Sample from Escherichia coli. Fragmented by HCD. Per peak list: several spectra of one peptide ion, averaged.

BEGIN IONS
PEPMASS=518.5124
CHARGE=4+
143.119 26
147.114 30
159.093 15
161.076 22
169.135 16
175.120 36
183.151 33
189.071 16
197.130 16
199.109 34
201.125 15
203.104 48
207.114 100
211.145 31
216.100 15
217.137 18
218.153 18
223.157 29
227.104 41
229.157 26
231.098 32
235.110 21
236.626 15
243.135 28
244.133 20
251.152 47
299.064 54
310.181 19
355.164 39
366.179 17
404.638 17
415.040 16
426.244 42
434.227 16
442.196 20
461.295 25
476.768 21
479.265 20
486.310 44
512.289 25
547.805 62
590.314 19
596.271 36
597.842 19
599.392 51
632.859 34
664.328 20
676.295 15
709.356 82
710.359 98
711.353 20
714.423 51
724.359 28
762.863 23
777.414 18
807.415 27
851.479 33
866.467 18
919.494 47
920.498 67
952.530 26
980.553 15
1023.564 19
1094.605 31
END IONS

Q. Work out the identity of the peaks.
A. y1 175.120, y4 486.310, y5 599.392, y6 714.423, y7 851.479, y7 2+ 426.244, y8 952.530, y8 2+ 476.768, y9 1023.564, y9 2+ 512.289, y10 1094.605, y10 2+ 547.805, y12 2+ 632.859, b2 235.110, b6 676.295, a2 207.114, internal-AAT 244.133, internal-PEQ 355.164, internal-HDL 366.179, internal-PEQS 442.196

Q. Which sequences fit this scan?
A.
1. AYPEQSMAVAATHDLPTLR | 99%

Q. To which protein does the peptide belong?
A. 4-alpha-glucanotransferase (malQ, P15977), residues 535 to 553.

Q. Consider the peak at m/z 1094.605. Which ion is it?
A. The peak at m/z 1094.605 comes from y10, that is, the last 10 residues (AATHDLPTLR), charge 1+.